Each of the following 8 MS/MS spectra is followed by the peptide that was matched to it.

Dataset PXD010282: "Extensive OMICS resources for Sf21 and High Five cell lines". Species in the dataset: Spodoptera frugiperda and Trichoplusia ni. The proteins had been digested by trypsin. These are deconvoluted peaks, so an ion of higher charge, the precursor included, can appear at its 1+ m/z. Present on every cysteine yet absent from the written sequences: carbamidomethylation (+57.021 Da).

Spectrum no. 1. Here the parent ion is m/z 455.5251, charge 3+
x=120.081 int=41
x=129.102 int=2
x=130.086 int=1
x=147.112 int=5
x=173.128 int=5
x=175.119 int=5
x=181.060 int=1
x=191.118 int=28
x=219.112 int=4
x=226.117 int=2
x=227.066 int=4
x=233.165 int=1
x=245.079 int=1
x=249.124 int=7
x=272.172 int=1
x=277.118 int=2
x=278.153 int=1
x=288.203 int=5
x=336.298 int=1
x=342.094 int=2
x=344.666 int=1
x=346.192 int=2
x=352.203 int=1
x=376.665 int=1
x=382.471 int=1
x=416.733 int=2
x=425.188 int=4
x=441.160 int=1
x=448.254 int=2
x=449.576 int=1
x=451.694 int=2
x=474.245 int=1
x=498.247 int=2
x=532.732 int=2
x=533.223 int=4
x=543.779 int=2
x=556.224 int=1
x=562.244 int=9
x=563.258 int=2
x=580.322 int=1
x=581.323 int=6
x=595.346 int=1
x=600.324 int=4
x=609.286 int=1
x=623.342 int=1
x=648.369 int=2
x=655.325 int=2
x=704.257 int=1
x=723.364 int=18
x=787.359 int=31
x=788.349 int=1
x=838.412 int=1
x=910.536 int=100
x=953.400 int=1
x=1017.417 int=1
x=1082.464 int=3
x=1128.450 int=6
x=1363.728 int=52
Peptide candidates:
- AFEDDPQHM[Oxidation]MK	90%
- AFEDDPQHMM[Oxidation]K	5%
Localization is not certain.
Chemical formula: C57H85N15O20S2
Share of listed intensity explained: 39%
Assigned peaks, taking the likeliest candidate: [(147.112, "y1"), (278.153, "y2"), (425.188, "y3"), (562.244, "y4"), (787.359, "y6"), (451.694, "y7^2"), (1017.417, "y8"), (219.112, "b2"), (129.102, "y1-18"), (130.086, "y1-17"), (498.247, "y4-64"), (723.364, "y6-64"), (1128.450, "y9-18"), (191.118, "a2"), (120.081, "F immonium")]

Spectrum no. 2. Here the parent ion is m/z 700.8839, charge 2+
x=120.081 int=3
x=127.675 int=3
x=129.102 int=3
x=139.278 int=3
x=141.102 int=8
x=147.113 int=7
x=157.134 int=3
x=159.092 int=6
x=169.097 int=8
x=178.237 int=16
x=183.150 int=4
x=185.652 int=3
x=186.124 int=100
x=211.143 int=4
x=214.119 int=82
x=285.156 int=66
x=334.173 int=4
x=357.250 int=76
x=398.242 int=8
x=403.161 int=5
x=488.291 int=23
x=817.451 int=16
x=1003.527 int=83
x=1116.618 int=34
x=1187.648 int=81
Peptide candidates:
- NVAIWDTLMPIK	99%
Chemical formula: C65H105N15O17S
Share of listed intensity explained: 92%
Assigned peaks: [(147.113, "y1"), (357.250, "y3"), (488.291, "y4"), (817.451, "y7"), (1003.527, "y8"), (1116.618, "y9"), (1187.648, "y10"), (214.119, "b2"), (285.156, "b3"), (398.242, "b4"), (129.102, "y1-18"), (186.124, "a2"), (183.150, "internal PI-28"), (211.143, "internal PI"), (403.161, "internal WDT"), (159.092, "W immonium")]

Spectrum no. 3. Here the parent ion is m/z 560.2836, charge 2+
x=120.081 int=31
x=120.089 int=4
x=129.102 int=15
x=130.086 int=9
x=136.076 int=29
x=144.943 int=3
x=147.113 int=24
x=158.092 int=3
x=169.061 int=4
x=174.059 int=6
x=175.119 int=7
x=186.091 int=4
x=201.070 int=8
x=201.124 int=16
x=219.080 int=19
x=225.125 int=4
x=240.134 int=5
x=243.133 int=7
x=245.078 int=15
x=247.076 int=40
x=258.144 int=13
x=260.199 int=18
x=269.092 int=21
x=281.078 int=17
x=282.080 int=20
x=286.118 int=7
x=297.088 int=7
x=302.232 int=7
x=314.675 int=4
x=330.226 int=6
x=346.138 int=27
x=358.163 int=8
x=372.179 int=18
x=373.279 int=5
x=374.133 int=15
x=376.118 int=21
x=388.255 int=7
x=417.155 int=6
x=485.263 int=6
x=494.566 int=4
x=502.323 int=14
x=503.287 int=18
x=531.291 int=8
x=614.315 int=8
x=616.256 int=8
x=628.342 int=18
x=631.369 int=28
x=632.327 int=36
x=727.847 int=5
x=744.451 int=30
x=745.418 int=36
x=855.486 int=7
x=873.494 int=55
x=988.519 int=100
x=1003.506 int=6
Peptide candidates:
- MDELEELLK	99%
Chemical formula: C48H82N10O18S
Share of listed intensity explained: 51%
Assigned peaks: [(147.113, "y1"), (260.199, "y2"), (373.279, "y3"), (502.323, "y4"), (631.369, "y5"), (744.451, "y6"), (873.494, "y7"), (988.519, "y8"), (247.076, "b2"), (376.118, "b3"), (129.102, "y1-18"), (130.086, "y1-17"), (855.486, "y7-18"), (219.080, "a2"), (225.125, "internal EL-18"), (243.133, "internal EL"), (245.078, "internal DE"), (358.163, "internal DEL"), (372.179, "internal ELE"), (485.263, "internal LEEL")]

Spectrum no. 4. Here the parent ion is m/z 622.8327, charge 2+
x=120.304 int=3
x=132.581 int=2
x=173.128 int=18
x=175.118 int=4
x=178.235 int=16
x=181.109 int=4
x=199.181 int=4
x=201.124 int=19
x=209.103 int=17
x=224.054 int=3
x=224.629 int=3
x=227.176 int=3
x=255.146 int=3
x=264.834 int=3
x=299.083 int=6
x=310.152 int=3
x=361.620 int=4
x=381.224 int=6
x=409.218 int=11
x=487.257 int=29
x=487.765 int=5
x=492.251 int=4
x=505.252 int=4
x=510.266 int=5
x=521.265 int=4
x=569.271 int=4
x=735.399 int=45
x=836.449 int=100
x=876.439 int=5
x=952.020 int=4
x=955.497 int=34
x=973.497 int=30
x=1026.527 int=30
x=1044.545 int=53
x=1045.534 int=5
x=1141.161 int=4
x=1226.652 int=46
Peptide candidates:
- TVAHTLTSSATR	99%
Chemical formula: C51H89N17O19
Share of listed intensity explained: 77%
Assigned peaks: [(175.118, "y1"), (521.265, "y5"), (735.399, "y7"), (836.449, "y8"), (973.497, "y9"), (487.257, "y9^2"), (1044.545, "y10"), (201.124, "b2"), (409.218, "b4"), (510.266, "b5"), (955.497, "y9-18"), (1026.527, "y10-18"), (492.251, "b5-18"), (173.128, "a2"), (381.224, "a4"), (181.109, "internal AH-28"), (209.103, "internal AH"), (310.152, "internal AHT")]

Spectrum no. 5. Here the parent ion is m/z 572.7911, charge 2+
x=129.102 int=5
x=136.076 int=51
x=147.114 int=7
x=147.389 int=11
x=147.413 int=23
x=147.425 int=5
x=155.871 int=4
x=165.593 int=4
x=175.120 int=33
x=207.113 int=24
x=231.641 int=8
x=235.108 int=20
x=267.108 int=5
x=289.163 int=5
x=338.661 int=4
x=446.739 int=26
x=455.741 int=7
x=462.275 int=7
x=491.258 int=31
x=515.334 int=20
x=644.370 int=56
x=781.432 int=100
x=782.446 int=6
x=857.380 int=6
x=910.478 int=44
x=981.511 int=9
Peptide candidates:
- YAEHENLLR	99%
Chemical formula: C50H77N15O16
Share of listed intensity explained: 83%
Assigned peaks: [(175.120, "y1"), (515.334, "y4"), (644.370, "y5"), (781.432, "y6"), (910.478, "y7"), (455.741, "y7^2"), (981.511, "y8"), (491.258, "y8^2"), (235.108, "b2"), (857.380, "b7"), (446.739, "y7-18^2"), (207.113, "a2"), (267.108, "internal EH"), (136.076, "Y immonium")]

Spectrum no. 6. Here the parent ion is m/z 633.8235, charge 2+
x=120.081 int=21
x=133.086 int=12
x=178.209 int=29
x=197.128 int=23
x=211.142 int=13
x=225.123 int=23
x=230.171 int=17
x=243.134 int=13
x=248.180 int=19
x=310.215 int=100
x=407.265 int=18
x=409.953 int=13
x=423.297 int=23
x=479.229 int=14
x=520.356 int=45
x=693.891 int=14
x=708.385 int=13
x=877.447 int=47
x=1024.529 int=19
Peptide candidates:
- [Acetyl]-SLFGDILSMNK	90%
Chemical formula: C56H91N13O18S
Share of listed intensity explained: 29%
Assigned peaks: [(479.229, "y4"), (877.447, "y8"), (1024.529, "y9"), (243.134, "b2"), (225.123, "b2-18"), (120.081, "F immonium")]

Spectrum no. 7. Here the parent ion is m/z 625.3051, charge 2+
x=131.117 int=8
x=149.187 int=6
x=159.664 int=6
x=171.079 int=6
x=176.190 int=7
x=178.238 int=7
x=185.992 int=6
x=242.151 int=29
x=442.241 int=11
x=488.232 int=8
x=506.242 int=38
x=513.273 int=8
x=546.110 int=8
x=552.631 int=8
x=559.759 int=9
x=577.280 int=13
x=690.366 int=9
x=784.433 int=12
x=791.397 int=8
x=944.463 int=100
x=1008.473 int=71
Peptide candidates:
- IQCGTLAPSM[Oxidation]R	99%
Chemical formula: C50H88N16O17S2
Share of listed intensity explained: 79%
Assigned peaks: [(506.242, "y4"), (577.280, "y5"), (690.366, "y6"), (1008.473, "y9"), (242.151, "b2"), (442.241, "y4-64"), (488.232, "y4-18"), (784.433, "y8-64"), (944.463, "y9-64"), (559.759, "y10-18^2")]

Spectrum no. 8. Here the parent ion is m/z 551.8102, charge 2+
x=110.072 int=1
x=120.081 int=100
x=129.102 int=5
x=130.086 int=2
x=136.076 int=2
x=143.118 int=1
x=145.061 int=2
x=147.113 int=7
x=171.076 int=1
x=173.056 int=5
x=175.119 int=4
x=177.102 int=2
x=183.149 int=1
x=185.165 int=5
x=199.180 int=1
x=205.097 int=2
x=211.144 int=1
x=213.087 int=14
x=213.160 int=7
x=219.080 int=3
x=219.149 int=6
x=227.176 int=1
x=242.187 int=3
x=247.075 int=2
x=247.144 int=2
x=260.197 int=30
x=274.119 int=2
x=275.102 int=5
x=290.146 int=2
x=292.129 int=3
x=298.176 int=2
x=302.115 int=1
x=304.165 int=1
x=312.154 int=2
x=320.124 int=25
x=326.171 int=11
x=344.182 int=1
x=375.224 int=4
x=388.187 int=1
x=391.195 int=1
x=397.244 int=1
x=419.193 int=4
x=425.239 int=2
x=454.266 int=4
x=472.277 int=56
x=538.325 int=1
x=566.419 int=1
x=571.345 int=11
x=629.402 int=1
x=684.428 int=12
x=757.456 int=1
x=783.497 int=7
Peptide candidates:
- DGFVLVPDLK	99%
Chemical formula: C52H83N11O15
Share of listed intensity explained: 90%
Assigned peaks: [(147.113, "y1"), (260.197, "y2"), (375.224, "y3"), (472.277, "y4"), (571.345, "y5"), (684.428, "y6"), (783.497, "y7"), (173.056, "b2"), (320.124, "b3"), (419.193, "b4"), (129.102, "y1-18"), (130.086, "y1-17"), (242.187, "y2-18"), (454.266, "y4-18"), (302.115, "b3-18"), (145.061, "a2"), (292.129, "a3"), (391.195, "a4"), (177.102, "internal GF-28"), (185.165, "internal VL-28"), (205.097, "internal GF"), (213.087, "internal PD"), (213.160, "internal VL"), (219.149, "internal FV-28"), (247.144, "internal FV"), (304.165, "internal GFV"), (312.154, "internal VPD"), (326.171, "internal PDL"), (425.239, "internal LVPD"), (120.081, "F immonium")]